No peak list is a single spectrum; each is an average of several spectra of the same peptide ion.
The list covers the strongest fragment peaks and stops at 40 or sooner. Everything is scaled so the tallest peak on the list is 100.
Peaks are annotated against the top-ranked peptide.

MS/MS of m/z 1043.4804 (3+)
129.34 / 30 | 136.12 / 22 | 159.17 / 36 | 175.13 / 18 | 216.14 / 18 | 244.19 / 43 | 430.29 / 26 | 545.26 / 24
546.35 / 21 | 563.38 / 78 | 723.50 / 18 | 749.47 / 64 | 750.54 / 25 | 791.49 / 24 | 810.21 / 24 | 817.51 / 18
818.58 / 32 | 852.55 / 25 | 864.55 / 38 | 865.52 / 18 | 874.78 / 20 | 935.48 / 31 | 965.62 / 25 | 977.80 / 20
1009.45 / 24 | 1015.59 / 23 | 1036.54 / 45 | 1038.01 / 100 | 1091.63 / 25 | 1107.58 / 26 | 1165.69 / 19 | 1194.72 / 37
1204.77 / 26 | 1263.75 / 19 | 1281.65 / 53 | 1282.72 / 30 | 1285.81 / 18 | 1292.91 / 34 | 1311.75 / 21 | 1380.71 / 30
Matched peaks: y_5 563.38, y_6 +W 749.47, y_7 +D 864.55, y_8 +A 935.48, y_9 +T 1036.54, y_10 +A 1107.58, y_11 +S 1194.72, y_12 +S 1281.65, y_13 +V 1380.71, y_26 2+ 1292.91, b_2 +NE 244.19, b_3 +W 430.29, b_4 +D 545.26, b_16 2+ 818.58, b_17 2+ +I 874.78, a_2 216.14, imm. W 159.17, y_6 M+1 750.54, y_7 M+1 865.52, y_12 M+1 1282.72
Top candidate: NEWDPSGDHVGVDLGGIVSSATADWPTSMK
How sure: very likely, 90%
Other candidates: none
Modifications: none | Calculated monoisotopic mass: 3127.4193 Da

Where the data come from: Species of origin: Zea mays. Which fragmentation method? HCD. Fragment masses are of low resolution, good to about 0.5 m/z.